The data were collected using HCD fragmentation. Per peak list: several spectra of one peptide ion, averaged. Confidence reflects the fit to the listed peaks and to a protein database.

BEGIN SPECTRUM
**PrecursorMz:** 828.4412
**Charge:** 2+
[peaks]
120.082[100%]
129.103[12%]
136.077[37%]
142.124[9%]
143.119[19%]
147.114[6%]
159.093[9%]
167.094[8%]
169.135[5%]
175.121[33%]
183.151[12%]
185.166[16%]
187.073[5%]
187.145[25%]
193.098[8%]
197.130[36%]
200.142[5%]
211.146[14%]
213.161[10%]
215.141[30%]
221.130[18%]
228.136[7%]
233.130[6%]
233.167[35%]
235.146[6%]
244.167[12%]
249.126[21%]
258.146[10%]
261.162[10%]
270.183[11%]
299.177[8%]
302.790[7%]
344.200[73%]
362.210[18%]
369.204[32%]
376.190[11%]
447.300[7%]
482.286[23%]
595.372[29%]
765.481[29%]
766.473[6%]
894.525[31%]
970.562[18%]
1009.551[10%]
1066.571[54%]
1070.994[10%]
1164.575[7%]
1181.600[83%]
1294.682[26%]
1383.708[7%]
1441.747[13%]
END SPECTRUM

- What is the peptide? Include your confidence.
  ITFIDGDEGILLHRG
How sure: 0.99
Also possible: none

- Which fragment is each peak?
  - Imm-F, 120.082
- internal EG, 187.073
- a2, 187.145
- b2-H2O, 197.130
- b2, 215.141
- internal TF-CO, 221.130
- internal FI-CO, 233.167
- internal TF, 249.126
- internal FI, 261.162
- b3-H2O, 344.200
- b3, 362.210
- y3, 369.204
- internal FID, 376.190
- y4, 482.286
- y5, 595.372
- y7, 765.481
- y7 isotope, 766.473
- y8, 894.525
- y9, 1009.551
- y10, 1066.571
- y11-NH3, 1164.575
- y11, 1181.600
- y12, 1294.682
- y13, 1441.747